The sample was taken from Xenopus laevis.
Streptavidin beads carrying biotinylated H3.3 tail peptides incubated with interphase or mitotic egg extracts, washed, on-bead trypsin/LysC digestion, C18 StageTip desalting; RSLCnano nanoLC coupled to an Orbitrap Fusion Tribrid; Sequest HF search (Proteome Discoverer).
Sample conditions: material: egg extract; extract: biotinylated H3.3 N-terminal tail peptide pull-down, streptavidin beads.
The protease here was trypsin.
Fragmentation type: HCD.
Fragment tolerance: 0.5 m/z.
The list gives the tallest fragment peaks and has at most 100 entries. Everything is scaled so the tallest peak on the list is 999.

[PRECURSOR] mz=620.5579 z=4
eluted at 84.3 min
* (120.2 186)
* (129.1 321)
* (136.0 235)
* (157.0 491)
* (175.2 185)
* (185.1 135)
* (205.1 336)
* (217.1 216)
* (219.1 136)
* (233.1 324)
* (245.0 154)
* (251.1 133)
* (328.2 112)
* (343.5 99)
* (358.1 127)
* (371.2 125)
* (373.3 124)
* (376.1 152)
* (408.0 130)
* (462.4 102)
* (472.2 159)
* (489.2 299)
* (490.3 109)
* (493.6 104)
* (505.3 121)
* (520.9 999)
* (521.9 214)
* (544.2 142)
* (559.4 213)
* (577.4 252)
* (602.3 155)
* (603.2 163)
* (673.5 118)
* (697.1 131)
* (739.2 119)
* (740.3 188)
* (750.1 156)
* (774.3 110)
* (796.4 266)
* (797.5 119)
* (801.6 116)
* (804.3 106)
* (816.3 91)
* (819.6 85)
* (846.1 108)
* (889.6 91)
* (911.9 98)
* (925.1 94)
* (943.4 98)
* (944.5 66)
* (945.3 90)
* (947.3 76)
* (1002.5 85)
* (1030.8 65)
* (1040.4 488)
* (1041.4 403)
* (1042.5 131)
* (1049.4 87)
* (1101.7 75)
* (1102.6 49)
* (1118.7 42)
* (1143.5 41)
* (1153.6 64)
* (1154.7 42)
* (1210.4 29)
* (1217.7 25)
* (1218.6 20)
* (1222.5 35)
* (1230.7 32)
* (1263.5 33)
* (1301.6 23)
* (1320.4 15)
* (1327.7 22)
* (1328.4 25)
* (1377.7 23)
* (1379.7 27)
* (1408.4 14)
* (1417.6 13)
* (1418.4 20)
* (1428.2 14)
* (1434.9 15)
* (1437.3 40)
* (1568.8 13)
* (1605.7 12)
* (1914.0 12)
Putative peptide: TMTQKDVEDMFLPFGHIINSR (confidence 0.99)
Modified residues: none | Monoisotopic mass: 2478.2036 Da | Precursor error: -0.4 ppm | Bond coverage: 14 of 20 | Observed mass: 2478.202 Da
Explained peaks: y1-H2O 157.0 | y1 175.2 | a2 205.1 | b2 233.1 | y2-NH3 or y4^2 245.0 | y3-H2O 358.1 | y3 376.1 | y4 489.2 | y4+i 490.3 | y9^2 520.9 | y14^3 559.4 | y10^2 577.4 | y5 602.3 | y17^3 673.5 | b19^3 740.3 | y13^2 774.3 | y7 796.4 | y7+i 797.5 | b7 804.3 | y8 943.4 | y8+i 944.5 | y16^2 945.3 | y9 1040.4 | y9+i 1041.4 | y10 1153.6 | y10+i 1154.7